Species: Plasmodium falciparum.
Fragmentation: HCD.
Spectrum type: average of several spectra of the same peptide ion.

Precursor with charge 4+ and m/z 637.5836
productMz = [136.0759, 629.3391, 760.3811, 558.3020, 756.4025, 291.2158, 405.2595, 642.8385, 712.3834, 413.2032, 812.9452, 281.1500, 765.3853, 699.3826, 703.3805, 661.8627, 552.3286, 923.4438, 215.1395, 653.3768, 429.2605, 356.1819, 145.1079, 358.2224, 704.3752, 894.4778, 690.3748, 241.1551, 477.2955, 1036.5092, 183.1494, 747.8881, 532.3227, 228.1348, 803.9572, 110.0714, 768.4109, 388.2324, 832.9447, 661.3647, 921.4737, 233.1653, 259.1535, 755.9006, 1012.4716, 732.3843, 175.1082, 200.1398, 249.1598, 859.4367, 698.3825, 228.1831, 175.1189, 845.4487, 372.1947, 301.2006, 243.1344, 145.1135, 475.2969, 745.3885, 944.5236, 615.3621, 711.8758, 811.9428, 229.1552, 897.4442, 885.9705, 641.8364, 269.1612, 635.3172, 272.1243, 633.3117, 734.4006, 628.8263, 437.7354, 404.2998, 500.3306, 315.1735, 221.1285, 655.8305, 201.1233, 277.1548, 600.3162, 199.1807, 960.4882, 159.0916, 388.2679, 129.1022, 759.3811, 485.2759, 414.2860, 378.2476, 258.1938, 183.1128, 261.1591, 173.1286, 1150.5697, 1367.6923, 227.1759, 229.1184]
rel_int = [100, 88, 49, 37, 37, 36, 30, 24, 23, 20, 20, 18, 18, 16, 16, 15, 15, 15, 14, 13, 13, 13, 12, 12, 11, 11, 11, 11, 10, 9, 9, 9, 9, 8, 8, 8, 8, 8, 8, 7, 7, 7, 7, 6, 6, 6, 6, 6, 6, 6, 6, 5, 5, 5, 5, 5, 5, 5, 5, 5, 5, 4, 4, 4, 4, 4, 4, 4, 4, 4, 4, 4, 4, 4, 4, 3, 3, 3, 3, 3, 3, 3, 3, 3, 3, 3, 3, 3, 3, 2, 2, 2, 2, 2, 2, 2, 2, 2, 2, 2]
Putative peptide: (+144.10)-NVAEAMYLNIK(+144.10)DEDTFNK(+144.10), 0.99
Modified residues: an iTRAQ 4-plex tag on the N-terminus, an iTRAQ 4-plex tag on K11 and an iTRAQ 4-plex tag on K18
Monoisotopic mass: 2546.3052 Da
Intensity explained: 60%
Cleavages seen: 17 of 17
Order taken from the database: none
Peak identities:
ion	m/z
Y immonium	136.0759
cleaved tag	145.1079
internal LN-CO	200.1398
internal LN	228.1348
internal YL-CO	249.1598
b1+	259.1535
internal AEA	272.1243
internal YL	277.1548
y1+	291.2158
b2+	358.2224
y2-NH3+	388.2324
y2+	405.2595
b3+	429.2605
internal NIK(+144.10)	500.3306
y3+	552.3286
b4+	558.3020
internal NIK(+144.10)D	615.3621
b5+	629.3391
y8++	642.8385
y4+	653.3768
y9-H2O++	690.3748
y9++	699.3826
a6+	732.3843
y10-NH3++	747.8881
y10++	756.4025
b6+	760.3811
y5+	768.4109
y11++	812.9452
y12-NH3++	885.9705
y12++	894.4778
y6+	897.4442
b7+	923.4438
y7+	1012.4716
b9+	1150.5697